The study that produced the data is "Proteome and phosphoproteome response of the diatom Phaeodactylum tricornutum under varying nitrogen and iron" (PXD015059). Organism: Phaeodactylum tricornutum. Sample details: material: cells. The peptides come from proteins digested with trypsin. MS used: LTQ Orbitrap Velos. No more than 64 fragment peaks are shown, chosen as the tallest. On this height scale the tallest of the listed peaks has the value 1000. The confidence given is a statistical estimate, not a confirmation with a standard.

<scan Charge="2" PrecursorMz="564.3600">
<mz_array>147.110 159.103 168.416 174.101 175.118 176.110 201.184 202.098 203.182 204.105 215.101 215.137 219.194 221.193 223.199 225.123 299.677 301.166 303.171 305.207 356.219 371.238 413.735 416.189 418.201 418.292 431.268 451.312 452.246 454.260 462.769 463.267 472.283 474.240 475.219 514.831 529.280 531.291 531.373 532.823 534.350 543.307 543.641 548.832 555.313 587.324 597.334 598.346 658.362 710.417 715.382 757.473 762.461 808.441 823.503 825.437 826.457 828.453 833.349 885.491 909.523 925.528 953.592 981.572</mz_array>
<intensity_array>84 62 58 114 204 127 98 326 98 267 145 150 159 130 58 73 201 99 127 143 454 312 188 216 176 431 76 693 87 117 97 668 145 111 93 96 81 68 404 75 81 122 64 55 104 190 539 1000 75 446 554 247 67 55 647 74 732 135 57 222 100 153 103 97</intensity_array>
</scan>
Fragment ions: y5 597.334; y6 710.417; b1 418.292; b2 531.373; y3 371.238; b4 757.473; y1 175.118; b6 953.592
Assignment: (+304.21)-LIPEPVR (probable, 85%)
Modifications: an iTRAQ 8-plex tag on the N-terminus | Mass error: +3.3 ppm | Backbone bonds with an ion: 4 of 6